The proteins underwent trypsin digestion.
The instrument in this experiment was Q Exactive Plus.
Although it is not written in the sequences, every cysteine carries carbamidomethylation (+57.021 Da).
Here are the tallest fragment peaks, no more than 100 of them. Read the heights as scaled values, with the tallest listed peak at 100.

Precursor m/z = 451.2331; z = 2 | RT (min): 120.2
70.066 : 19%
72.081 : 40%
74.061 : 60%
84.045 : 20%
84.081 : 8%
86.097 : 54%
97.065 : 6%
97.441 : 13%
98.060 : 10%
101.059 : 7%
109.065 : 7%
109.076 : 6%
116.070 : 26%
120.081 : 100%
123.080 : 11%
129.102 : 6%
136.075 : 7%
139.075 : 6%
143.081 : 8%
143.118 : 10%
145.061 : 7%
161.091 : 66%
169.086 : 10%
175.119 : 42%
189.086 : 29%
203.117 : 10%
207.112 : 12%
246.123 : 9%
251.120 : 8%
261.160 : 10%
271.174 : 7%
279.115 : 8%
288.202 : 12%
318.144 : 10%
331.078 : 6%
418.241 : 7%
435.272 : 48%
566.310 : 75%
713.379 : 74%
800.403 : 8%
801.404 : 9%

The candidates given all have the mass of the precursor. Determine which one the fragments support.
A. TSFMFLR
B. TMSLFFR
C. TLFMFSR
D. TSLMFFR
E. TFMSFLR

(A)
Matched b and y ion counts: 7 for A, 2 for B, 2 for C, 4 for D and 4 for E.

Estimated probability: 0.99
Peaks accounted for: 120.081 is immonium F, 566.310 is y4, 713.379 is y5, 161.091 is a2, 74.061 is a1, 86.097 is immonium L/I, 435.272 is y3, 175.119 is y1, 189.086 is b2, 288.202 is y2, 261.160 is internal FL, 318.144 is b3-H2O, 251.120 is internal FM-CO, 800.403 is y6, 279.115 is internal FM, 418.241 is y3-NH3, 271.174 is y2-NH3